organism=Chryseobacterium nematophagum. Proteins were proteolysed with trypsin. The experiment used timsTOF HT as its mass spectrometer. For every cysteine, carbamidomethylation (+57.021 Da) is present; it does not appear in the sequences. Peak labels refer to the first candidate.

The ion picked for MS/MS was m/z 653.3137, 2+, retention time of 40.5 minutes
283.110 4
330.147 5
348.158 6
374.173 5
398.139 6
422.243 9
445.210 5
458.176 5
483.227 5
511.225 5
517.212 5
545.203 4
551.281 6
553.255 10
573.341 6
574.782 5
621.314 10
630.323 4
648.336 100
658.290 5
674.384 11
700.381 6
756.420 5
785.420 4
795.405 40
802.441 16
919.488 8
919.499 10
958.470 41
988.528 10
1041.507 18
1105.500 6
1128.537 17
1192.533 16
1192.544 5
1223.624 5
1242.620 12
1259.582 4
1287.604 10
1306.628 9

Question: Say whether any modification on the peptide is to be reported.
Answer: Yes. Mods: oxidation on M3.

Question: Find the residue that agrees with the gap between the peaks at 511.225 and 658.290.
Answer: The residue mass of phenylalanine (F) is 147.068, which matches the gap of 147.065.

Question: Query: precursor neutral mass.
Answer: With 1.00728 as the proton mass, (m/z − 1.00728) × 2 = 1304.613 Da.

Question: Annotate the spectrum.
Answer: 330.15 is b3-H2O | 348.16 is b3 | 374.17 is int FPE | 398.14 is int SM(ox)Y | 422.24 is y4 | 445.21 is int PEFA | 458.18 is int M(ox)YF | 483.23 is a4 | 511.23 is b4 | 545.20 is int SM(ox)YF | 551.28 is y5 | 553.26 is y9(2+) | 621.31 is precursor-CH4SO(2+) | 630.32 is y6-H2O | 648.34 is y6 | 658.29 is b5 | 795.41 is y7 | 958.47 is y8 | 1041.51 is y9-CH4SO | 1105.50 is y9 | 1128.54 is y10-CH4SO | 1192.53 is y10

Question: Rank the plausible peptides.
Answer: ISM(ox)YFPEFAGK (0.99)